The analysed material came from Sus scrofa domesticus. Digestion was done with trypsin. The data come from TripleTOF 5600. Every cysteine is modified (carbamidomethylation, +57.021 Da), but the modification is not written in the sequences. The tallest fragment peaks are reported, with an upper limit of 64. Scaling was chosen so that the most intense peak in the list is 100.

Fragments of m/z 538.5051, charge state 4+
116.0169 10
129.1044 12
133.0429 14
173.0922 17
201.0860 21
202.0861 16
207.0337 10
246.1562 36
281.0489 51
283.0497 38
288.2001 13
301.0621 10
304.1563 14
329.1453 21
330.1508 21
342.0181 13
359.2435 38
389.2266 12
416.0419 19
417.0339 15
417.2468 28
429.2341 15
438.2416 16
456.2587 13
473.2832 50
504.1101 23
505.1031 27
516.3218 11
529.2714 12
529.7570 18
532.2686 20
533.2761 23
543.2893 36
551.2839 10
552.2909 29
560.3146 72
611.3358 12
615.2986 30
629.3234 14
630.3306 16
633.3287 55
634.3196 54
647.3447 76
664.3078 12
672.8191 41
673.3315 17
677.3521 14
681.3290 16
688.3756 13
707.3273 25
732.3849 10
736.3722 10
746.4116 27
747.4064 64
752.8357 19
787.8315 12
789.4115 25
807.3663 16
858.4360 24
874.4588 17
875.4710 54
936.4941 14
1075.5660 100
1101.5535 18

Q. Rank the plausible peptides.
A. KM[Oxidation]LYPSHLDQDCSSNIAR [0.99]

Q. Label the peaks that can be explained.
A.
ion	m/z
y2 +AR	246.1562
y3 +I	359.2435
y4 +N	473.2832
y5 +S	560.3146
y6 +S	647.3447
y7 +C	807.3663
b3 +KM[Oxidation]L	389.2266
b4 +Y	552.2909
b6 +PS	736.3722
b9 +HLD	1101.5535
b9^2	551.2839
b10^2 +Q	615.2986
b11^2 +D	672.8191
b12^2 +C	752.8357
y4-17	456.2587
y5-17	543.2893
y6-17	630.3306
b11-17^2	664.3078
b13-17^2	787.8315
imm C(cam)	133.0429

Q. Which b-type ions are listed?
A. b3, b4, b6, b9, b10, b11 and b12.

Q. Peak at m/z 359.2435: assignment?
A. m/z 359.2435 represents y3, namely the last 3 residues (IAR), charge 1+.

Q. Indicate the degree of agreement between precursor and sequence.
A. The error is +1.3 ppm, given a calculated m/z of 538.5044.